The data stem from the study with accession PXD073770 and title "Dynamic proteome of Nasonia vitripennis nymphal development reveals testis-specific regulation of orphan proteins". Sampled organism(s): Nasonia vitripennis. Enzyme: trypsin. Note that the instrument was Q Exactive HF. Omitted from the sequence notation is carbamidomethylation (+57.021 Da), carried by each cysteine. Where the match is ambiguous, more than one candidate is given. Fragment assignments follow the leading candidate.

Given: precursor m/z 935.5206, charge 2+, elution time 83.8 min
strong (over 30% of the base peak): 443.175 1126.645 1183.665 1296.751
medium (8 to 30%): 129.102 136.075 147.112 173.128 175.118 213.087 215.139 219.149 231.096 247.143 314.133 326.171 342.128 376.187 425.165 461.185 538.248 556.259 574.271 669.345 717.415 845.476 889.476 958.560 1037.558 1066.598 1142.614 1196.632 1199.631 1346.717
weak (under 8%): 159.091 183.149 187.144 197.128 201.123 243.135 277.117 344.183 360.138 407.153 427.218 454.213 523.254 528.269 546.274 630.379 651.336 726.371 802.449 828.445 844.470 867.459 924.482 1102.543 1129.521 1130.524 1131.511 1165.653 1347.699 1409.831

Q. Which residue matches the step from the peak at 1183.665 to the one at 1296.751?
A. The interval measures 113.086 and matches leucine or isoleucine (L/I), residue mass 113.084.

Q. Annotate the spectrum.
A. y1 at 147.112, y6 at 630.379, y7 at 717.415, y8 at 845.476, y9 at 958.560, y11 at 1126.645, y12 at 1183.665, y13 at 1296.751, y14 at 1409.831, b2 at 231.096, b3 at 360.138, b4 at 461.185, b5 at 574.271, y1-H2O at 129.102, y8-NH3 at 828.445, y12-H2O at 1165.653, b2-H2O at 213.087, b3-H2O at 342.128, b4-H2O at 443.175, b5-H2O at 556.259, b6-H2O at 669.345, b7-H2O at 726.371, a5 at 546.274, internal-TI-CO at 187.144, internal-TI-H2O at 197.128, internal-TI at 215.139, internal-LE at 243.135, internal-ETI-H2O at 326.171, internal-ETI at 344.183

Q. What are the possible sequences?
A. ETETILGPAIQSGLEALK (90%)
Looks chimeric with: FVEFFGPGVSQLSIADR, charge 2, m/z 934.98; its peaks: y1 at 175.118, b2 at 247.143, b3 at 376.187, b4 at 523.254, y8 at 889.476, y11 at 1142.614, y12 at 1199.631